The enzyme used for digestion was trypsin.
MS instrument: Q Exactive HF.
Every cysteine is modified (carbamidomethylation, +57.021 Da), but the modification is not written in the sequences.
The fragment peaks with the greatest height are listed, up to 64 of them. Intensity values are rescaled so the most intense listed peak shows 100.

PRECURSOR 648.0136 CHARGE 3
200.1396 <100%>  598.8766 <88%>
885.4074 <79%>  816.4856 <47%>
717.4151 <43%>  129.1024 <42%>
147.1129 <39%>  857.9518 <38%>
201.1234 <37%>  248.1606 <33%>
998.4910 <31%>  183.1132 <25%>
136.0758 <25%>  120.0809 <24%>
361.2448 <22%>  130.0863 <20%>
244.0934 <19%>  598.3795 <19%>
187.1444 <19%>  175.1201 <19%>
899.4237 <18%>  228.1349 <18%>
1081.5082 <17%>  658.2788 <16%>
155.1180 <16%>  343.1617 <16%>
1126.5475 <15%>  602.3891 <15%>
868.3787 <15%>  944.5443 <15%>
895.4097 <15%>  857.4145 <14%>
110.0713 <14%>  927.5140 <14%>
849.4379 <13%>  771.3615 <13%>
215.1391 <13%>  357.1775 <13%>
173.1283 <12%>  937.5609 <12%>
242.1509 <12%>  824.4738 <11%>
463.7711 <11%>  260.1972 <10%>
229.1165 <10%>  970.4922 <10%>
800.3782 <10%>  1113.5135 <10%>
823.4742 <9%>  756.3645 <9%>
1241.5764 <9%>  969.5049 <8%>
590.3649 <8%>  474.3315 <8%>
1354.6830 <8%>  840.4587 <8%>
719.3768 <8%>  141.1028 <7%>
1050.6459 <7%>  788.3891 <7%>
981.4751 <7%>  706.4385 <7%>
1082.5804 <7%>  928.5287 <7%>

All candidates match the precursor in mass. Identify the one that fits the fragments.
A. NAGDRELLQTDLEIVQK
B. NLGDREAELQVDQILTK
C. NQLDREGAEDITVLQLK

Option B. Ion matches (b and y): 2 for A, 14 for B and 4 for C.

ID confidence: 99%
Annotated peaks: a2 (200.14) | b8 (885.41) | y7 (816.49) | y6 (717.42) | y1-H2O (129.10) | y1 (147.11) | y15++ (857.95) | y2 (248.16) | b9 (998.49) | y3 (361.24) | y1-NH3 (130.09) | DQ internal (244.09) | LT-CO internal (187.14) | b2 (228.13) | QVD internal (343.16) | b10 (1126.55) | y5 (602.39) | b8-NH3 (868.38) | y8 (944.54) | a8 (857.41) | y8-NH3 (927.51) | y15-NH3++ (849.44) | LT internal (215.14) | DQI internal (357.18) | LQ internal (242.15) | y8-H2O++ (463.77) | a9 (970.49) | b7 (756.36) | y4 (474.33)